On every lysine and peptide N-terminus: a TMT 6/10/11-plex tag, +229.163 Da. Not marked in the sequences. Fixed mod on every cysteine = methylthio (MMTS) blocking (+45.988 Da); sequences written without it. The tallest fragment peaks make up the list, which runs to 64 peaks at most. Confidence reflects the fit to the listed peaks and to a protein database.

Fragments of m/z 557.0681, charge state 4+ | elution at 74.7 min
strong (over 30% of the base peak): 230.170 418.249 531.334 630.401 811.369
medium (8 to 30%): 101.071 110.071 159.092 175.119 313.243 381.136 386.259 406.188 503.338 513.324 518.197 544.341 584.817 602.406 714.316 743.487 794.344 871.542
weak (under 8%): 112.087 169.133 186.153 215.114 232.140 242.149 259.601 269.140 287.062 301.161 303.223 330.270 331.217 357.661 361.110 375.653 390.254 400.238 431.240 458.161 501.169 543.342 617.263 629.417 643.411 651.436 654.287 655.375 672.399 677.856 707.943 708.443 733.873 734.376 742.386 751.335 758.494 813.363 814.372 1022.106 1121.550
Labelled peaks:
y1 175.119
y2 232.140
y3 381.136
y4 518.197
y4^2 259.601
y5 617.263
y6 714.316
y6^2 357.661
y7 811.369
y7^2 406.188
y8^2 584.817
y9^2 677.856
b1 331.217
b2 418.249
b3 531.334
b4 630.401
b5 743.487
b6 871.542
b8^2 707.943
y2-NH3 215.114
y4-NH3 501.169
y7-NH3 794.344
b2-H2O 400.238
b3-H2O 513.324
a1 303.223
a2 390.254
a3 503.338
a4 602.406
int. LQ 242.149
int. HC 287.062
int. PPVH 431.240
int. WK 544.341
int. KPPV 651.436
int. QWK 672.399
imm(Q) 101.071
imm(H) 110.071
imm(R-NH3) 112.087
imm(W) 159.092
tag ion 230.170
b8^2+i 708.443
Call: TSLVLQWKPPVHCGR, 99%
Mods: only the fixed ones
Formula: C95[13C]8H167N25[15N]2O23S2
Monoisotopic mass: 2224.2379 Da
Share of listed intensity explained: 85%
Cleavages seen: 14 of 14
Precursor neutral mass: 2224.243 Da
Residues whose order the peaks leave open: none

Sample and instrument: The sample was taken from Oryctolagus cuniculus. The sample: strain: New Zealand White; material: left ventricular myocardium; tmt channels: daunorubicin-treated and saline control, 3 animals each. enzyme=trypsin. How were the spectra acquired? On Q Exactive, using HCD.